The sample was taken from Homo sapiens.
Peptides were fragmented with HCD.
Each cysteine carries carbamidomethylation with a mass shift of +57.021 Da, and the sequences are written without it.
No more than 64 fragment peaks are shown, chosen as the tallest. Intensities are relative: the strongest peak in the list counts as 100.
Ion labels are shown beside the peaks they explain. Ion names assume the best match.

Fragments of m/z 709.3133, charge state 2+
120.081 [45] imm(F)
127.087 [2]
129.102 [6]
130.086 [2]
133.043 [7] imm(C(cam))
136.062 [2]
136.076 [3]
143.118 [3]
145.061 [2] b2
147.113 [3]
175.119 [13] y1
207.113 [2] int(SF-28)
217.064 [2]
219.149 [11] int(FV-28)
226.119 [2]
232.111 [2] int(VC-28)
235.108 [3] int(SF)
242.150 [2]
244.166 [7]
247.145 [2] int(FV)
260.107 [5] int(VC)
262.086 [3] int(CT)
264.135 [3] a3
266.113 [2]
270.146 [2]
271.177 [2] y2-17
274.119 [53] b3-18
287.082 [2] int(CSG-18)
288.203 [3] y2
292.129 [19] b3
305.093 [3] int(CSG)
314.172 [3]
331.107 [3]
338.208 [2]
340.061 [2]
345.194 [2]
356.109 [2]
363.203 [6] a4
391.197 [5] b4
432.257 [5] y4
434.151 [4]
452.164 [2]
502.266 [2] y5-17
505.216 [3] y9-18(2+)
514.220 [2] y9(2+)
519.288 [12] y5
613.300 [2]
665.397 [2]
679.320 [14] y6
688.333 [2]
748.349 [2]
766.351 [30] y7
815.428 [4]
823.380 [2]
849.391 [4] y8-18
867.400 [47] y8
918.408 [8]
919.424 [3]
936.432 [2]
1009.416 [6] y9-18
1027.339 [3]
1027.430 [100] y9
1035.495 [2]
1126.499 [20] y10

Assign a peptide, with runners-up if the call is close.
GSFVCTSCSGSLR - 99%

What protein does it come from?
Arf-GAP domain and FG repeat-containing protein 1 (AGFG1, P52594), residues 45 to 57.

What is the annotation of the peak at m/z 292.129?
That peak, m/z 292.129, is b3: the first 3 residues (GSF), charge 1+.